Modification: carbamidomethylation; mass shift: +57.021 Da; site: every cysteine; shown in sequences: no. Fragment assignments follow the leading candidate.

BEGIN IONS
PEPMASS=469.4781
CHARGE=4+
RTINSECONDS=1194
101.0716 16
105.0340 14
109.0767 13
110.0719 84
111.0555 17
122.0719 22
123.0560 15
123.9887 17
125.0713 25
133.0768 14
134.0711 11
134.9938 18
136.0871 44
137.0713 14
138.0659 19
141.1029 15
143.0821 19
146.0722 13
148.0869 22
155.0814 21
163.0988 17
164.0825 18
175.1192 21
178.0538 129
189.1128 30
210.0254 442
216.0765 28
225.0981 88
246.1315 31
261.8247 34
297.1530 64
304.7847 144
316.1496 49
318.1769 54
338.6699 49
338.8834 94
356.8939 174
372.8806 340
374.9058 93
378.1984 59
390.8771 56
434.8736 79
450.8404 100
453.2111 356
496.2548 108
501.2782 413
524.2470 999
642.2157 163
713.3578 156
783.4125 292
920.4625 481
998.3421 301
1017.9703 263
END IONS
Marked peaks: 175.1192 is y1 +R; 501.2782 is y4 +PQT; 225.0981 is b2 +HS; 453.2111 is b4 +LD; 524.2470 is b5 +A; 783.4125 is y7-CH4SO; 496.2548 is a5; 316.1496 is int SLD; 101.0716 is Imm-Q; 110.0719 is Imm-H
Proposed peptide: HSLDAAPAQHAM(ox)QPQTR, 90%
Molecular formula: C77H123N27O26S
Calculated monoisotopic mass: 1873.8853 Da
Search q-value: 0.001
Source protein: Uncharacterized protein (CHLRE_12g550450v5, A0A2K3D682)
Taxon: Chlamydomonas reinhardtii

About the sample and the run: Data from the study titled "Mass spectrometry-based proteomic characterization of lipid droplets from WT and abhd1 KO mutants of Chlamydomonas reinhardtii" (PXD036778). The sample was obtained from Chlamydomonas reinhardtii. Sample details: material: isolated lipid droplets; treatment: nitrogen starvation; genotype: abhd1-2 knockout. Peptides were produced with trypsin as the protease. The mass spectrometer used for acquisition was Q Exactive HF.